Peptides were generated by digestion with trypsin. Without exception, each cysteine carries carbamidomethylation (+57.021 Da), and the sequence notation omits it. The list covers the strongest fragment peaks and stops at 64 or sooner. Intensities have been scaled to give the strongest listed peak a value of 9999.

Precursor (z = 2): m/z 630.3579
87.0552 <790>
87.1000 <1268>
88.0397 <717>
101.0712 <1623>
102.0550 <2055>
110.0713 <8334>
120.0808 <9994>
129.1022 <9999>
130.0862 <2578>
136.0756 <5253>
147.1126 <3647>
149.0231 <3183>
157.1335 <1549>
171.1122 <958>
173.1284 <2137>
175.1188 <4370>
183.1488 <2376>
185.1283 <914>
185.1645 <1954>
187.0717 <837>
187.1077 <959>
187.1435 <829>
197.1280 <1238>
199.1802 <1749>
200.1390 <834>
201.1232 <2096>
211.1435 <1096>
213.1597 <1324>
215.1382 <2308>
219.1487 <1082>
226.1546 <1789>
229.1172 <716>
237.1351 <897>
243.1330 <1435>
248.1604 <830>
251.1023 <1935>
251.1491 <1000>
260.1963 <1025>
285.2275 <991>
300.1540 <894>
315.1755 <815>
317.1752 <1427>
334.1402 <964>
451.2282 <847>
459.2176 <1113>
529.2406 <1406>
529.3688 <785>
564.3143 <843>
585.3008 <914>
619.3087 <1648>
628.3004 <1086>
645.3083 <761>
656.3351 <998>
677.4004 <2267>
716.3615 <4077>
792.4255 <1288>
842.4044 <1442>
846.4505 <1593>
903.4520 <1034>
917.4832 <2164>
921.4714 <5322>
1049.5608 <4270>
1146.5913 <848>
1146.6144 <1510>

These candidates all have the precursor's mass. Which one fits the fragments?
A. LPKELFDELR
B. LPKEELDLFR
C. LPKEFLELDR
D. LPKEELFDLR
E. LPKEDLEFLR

E, which is LPKEDLEFLR.

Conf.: good
Ion assignments: immonium D (88.0397) | immonium E (102.0550) | immonium F (120.0808) | y1 (175.1188) | a2 (183.1488) | b2 (211.1435) | y4 (564.3143) | y5 (677.4004) | y6 (792.4255) | y7-H2O (903.4520) | y7 (921.4714) | y8 (1049.5608) | y9 (1146.6144)